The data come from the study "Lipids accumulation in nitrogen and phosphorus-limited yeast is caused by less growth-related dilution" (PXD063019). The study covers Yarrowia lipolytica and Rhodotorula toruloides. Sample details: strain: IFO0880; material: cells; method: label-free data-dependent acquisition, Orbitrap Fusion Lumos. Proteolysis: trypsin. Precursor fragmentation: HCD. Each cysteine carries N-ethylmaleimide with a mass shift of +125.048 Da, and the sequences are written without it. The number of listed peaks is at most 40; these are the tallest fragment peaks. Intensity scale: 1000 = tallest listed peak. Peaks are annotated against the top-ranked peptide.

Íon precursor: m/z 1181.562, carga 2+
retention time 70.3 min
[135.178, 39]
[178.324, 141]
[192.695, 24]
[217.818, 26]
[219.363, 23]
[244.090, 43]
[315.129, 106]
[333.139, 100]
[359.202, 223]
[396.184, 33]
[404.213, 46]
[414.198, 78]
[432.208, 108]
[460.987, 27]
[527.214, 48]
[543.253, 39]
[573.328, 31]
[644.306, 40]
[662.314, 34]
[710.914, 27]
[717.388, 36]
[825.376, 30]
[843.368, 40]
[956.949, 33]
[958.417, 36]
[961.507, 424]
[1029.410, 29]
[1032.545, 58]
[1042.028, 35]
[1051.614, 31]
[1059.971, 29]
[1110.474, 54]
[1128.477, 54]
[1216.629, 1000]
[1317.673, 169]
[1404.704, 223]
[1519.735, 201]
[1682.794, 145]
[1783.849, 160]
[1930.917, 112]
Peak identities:
y(3)	359.202
y(5)	573.328
y(7)	717.388
y(9)	961.507
y(10)	1032.545
y(12)	1216.629
y(13)	1317.673
y(14)	1404.704
y(15)	1519.735
y(16)	1682.794
y(17)	1783.849
y(18)	1930.917
b(4)	333.139
b(5)	432.208
b(9)	958.417
y(18)-18(2+)	956.949
b(3)-18	244.090
b(4)-18	315.129
b(5)-18	414.198
b(7)-18	662.314
b(8)-18	825.376
b(11)-18	1128.477
a(5)	404.213
int(FTYD)	527.214
What it could be:
#1 SSSAVFTYDSTPSAPFGSTLPSR (confidence 99%)
Elemental formula: C104H156N26O37
Calculated mass: 2361.1125 Da
Intensity explained: 85%
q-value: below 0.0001
Termini: one end was not made by the enzyme